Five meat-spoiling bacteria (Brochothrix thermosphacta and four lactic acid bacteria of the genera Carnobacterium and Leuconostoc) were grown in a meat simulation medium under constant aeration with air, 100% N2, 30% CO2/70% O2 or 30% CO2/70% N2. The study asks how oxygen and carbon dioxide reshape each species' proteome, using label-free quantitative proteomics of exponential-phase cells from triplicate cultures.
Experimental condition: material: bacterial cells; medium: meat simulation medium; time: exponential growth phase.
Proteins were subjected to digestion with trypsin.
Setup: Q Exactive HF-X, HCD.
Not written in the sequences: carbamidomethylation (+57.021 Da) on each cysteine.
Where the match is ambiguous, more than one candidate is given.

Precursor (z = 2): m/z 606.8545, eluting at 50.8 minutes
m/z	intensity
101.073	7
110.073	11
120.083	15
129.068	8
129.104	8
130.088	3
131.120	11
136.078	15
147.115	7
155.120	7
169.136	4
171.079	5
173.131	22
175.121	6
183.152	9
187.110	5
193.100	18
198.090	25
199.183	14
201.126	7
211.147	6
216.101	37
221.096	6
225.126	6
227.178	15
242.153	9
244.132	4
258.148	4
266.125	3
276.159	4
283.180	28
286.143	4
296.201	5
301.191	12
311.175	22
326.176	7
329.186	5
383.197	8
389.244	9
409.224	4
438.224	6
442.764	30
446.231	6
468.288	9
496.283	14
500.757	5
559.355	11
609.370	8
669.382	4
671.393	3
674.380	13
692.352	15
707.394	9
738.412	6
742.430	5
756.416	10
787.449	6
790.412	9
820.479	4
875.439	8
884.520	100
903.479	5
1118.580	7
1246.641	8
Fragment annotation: 147.115 (y1 +K); 276.159 (y2 +E); 389.244 (y3 +I); 559.355 (y5 +GI); 674.380 (y6 +D); 884.520 (y8 +PI); 442.764 (y8++); 129.068 (b2 +GA); 216.101 (b3 +S); 329.186 (b4 +I); 129.104 (y1-H2O); 130.088 (y1-NH3); 258.148 (y2-H2O); 198.090 (b3-H2O); 311.175 (b4-H2O); 101.073 (a2); 301.191 (a4); 173.131 (internal SI-CO); 183.152 (internal IP-CO); 199.183 (internal II-CO); 201.126 (internal SI); 211.147 (internal IP); 227.178 (internal II); 286.143 (internal IDG); 326.176 (internal PID); 383.197 (internal PIDG); 496.283 (internal PIDGI); 609.370 (internal PIDGII)
Sequences that fit:
#1 GASIPIDGIIEK (prob. 0.99)
Modifications: none
Error: +15.1 ppm
Explained intensity: 59%
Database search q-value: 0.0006